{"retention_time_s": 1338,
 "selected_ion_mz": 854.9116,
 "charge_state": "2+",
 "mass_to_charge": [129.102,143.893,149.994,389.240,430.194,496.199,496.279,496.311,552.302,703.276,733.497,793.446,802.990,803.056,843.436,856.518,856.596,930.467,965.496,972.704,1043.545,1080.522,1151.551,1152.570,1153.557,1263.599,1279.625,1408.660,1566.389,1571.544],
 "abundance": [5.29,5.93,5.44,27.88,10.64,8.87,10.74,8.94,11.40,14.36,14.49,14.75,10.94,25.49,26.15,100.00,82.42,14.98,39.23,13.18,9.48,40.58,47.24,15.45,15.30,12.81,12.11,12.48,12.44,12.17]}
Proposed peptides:
1. VSNEQADGDGALYLEK	0.99
Modifications: none
Elemental formula: C72H113N19O29
Mass error: +7.9 ppm
Intensity explained: 35%
Cleavages seen: 8 of 15
Source protein: AP complex subunit beta (SS50377_11226, V6M5H2)
Location: 389-404
Observed mass: 1707.809 Da
Marked peaks: 129.102: y1-H2O+ | 389.240: y3+ | 430.194: b4+ | 552.302: y4+ | 793.446: y7+ | 965.496: y9+ | 1080.522: y10+ | 1151.551: y11+ | 1279.625: y12+ | 1408.660: y13+

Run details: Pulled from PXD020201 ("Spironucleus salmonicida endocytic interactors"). Source species: Spironucleus salmonicida. The study looks at the endocytic system of Giardia lamblia and related metamonads, including clathrin heavy chain (CHC) and light chain across lineages. For Spironucleus salmonicida, HA-tagged CHC interactors were identified by native (non-cross-linked) co-immunoprecipitation, with co-IPs from non-transgenic wild-type parasites as controls. Sample conditions: extract: native anti-HA co-immunoprecipitation eluate. Proteolytic enzyme: trypsin. Spectra from Orbitrap Fusion Lumos.